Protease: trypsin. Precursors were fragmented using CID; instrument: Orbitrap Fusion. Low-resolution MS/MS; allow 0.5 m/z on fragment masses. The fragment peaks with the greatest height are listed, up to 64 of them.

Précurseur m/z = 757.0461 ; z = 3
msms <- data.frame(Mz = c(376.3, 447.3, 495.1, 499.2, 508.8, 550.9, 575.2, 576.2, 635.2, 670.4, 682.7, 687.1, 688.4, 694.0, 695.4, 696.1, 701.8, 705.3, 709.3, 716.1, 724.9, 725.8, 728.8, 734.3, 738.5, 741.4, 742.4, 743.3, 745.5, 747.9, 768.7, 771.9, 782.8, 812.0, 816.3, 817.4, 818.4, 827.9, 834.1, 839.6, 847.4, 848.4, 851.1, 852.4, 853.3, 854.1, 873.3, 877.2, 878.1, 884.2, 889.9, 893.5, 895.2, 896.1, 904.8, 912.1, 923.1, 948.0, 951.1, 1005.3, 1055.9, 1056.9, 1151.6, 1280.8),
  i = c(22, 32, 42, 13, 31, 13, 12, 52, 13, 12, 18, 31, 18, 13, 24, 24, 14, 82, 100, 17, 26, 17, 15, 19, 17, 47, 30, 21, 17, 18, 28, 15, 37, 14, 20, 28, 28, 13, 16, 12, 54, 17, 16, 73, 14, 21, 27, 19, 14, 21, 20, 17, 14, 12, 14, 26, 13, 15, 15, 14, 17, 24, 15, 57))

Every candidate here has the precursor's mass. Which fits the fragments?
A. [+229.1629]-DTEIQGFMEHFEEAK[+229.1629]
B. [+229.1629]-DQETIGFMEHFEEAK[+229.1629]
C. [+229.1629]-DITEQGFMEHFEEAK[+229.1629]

A ([+229.1629]-DTEIQGFMEHFEEAK[+229.1629]). Number of matched b and y ions: 17 for A, 15 for B and 15 for C.

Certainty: very high
Annotation:
ion	m/z
y1	376.3
y2	447.3
b3	575.2
y3 or b8²⁺	576.2
b4-H2O	670.4
y4	705.3
b10²⁺	709.3
b11²⁺	782.8
b5	816.3
b12²⁺	847.4
y5	852.4
y5 13C	853.3
b6	873.3
b13²⁺	912.1
b8	1151.6
b9	1280.8